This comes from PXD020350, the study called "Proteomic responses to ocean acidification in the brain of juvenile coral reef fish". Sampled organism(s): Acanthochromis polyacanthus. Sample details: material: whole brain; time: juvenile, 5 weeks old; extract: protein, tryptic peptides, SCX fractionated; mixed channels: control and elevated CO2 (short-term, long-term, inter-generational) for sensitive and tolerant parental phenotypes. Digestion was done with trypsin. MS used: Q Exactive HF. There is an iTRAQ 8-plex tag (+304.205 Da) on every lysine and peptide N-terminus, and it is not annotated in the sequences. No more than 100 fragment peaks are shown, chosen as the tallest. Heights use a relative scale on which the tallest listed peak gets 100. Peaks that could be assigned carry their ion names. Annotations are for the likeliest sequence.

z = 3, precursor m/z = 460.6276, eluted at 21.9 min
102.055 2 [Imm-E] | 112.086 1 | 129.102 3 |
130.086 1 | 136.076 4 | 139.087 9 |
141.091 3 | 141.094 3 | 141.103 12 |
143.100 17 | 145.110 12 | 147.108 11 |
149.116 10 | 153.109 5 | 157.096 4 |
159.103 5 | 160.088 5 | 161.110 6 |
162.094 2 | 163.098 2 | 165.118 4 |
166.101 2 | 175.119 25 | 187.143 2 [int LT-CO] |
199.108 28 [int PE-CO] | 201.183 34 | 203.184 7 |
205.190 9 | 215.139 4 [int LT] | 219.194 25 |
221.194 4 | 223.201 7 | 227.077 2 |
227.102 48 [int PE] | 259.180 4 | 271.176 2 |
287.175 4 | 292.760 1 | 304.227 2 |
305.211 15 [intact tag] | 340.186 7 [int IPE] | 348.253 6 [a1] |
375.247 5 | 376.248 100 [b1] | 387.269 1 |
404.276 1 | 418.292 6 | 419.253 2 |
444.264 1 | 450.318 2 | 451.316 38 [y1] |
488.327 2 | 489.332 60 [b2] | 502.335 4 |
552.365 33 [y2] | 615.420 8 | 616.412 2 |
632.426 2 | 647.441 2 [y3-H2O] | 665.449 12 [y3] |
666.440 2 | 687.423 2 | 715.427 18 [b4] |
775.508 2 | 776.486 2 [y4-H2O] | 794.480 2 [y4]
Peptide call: AIPELTK
Posterior probability: 99%
Close rivals: none found
Monoisotopic mass: 1378.8645 Da